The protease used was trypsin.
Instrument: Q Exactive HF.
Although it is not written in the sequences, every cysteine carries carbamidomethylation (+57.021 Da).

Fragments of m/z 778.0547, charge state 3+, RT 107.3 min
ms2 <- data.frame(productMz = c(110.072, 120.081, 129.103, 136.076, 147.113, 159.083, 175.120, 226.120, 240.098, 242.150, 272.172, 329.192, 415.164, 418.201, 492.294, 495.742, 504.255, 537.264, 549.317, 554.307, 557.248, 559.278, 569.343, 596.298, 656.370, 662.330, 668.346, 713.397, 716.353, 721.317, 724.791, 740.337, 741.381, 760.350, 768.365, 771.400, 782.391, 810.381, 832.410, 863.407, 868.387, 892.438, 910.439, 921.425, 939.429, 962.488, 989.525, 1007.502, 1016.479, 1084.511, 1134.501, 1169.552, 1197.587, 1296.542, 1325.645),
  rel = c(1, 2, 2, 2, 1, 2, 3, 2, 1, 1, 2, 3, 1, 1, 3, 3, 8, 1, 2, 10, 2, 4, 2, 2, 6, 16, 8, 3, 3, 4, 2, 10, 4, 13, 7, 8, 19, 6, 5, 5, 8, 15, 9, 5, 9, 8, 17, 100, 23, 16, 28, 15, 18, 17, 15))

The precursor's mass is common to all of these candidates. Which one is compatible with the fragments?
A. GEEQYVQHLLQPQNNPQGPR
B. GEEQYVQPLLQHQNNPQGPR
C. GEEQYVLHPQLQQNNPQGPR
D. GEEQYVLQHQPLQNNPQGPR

Answer: A

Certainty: 0.99
Assigned peaks:
110.072  H immonium
136.076  Y immonium
175.120  y1
226.120  int QP
242.150  int LQ
272.172  y2
329.192  y3
492.294  int QHLL
495.742  y9-NH3²⁺
504.255  y9²⁺
554.307  y5
668.346  y6
741.381  y13-NH3²⁺
782.391  y7
910.439  y8
1007.502  y9
1084.511  b9
1197.587  b10
1325.645  b11